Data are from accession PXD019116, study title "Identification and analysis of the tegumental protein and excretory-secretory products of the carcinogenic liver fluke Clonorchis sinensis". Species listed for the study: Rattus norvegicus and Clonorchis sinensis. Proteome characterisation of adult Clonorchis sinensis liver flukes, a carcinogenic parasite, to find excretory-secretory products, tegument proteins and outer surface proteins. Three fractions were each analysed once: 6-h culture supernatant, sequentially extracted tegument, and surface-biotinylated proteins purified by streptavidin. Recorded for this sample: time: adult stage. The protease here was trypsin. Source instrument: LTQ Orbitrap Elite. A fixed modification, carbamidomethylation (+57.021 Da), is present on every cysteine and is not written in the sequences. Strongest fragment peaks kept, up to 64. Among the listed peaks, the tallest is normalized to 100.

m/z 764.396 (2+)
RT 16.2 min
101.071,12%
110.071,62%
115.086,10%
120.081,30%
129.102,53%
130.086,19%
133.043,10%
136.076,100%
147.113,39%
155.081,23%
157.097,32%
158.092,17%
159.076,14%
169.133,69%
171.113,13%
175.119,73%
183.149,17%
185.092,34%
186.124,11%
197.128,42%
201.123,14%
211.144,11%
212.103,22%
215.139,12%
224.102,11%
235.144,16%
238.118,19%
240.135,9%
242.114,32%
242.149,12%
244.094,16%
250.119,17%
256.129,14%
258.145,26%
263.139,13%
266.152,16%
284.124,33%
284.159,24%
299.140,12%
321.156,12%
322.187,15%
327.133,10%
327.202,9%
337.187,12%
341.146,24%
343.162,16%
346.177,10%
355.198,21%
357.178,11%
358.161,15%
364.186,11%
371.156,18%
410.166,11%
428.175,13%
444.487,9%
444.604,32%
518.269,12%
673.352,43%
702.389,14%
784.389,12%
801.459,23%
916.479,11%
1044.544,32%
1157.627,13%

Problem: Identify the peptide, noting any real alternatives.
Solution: SPGELGADVAIGSAQR
Match probability: 99%

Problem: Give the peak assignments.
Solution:
mz,ion
101.071,imm Q
157.097,a2
158.092,y1-NH3
175.119,y1
185.092,b2
224.102,b3-H2O
240.135,internal-IGS-H2O
242.114,b3
242.149,internal-LGA
244.094,internal-GAD
258.145,internal-IGS
284.124,internal-PGE
343.162,a4
357.178,internal-GELG
371.156,b4
518.269,y5
702.389,y7
801.459,y8
916.479,y9
1044.544,y11
1157.627,y12